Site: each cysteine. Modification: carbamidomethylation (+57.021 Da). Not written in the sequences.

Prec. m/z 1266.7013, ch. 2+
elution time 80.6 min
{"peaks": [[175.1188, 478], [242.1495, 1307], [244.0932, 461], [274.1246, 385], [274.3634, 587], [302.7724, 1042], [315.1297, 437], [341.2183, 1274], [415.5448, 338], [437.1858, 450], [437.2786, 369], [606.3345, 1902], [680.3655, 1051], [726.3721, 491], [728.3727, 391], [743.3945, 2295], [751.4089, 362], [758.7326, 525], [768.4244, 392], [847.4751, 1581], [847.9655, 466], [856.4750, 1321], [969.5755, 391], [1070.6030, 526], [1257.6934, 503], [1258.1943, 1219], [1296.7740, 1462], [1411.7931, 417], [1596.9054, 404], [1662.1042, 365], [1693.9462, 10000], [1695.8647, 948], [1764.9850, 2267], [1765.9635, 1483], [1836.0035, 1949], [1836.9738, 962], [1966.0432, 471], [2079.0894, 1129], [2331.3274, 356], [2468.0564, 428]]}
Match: QIVINEAAPGQDLLTLLHGVQFR [confident, 99%]
Modifications: none; Elemental formula: C114H186N32O33; Intensity explained: 80%; Bonds covered: 15 of 22; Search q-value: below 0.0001; Protein: Terribly reduced optic lobes, isoform BD (trol, A0ACD4DAU3); Precursor neutral mass: 2531.388 Da; Stretches of unproven order: Q1-I2, N5-E6, G10-Q11, G19-F22
Peak annotations: 1693.9462 -> y15, 743.3945 -> y6, 1764.9850 -> y16, 1836.0035 -> y17, 606.3345 -> y5, 847.4751 -> y15++, 1296.7740 -> y11, 856.4750 -> y7, 242.1495 -> b2, 341.2183 -> b3, 1258.1943 -> precursor-NH3++, 2079.0894 -> y19, 680.3655 -> b6-NH3, 1070.6030 -> y9, 1257.6934 -> precursor-H2O++, 726.3721 -> y6-NH3, 175.1188 -> y1, 1966.0432 -> b19-H2O, 244.0932 -> internal NE, 315.1297 -> internal NEA, 1411.7931 -> y12, 1596.9054 -> y14, 768.4244 -> b7, 969.5755 -> y8, 437.2786 -> b4-NH3, 751.4089 -> b7-NH3

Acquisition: Source species: Drosophila melanogaster. The sample: material: flight muscle. Protein cleavage by trypsin. Peptides were fragmented with HCD and the spectra were recorded on Q Exactive HF.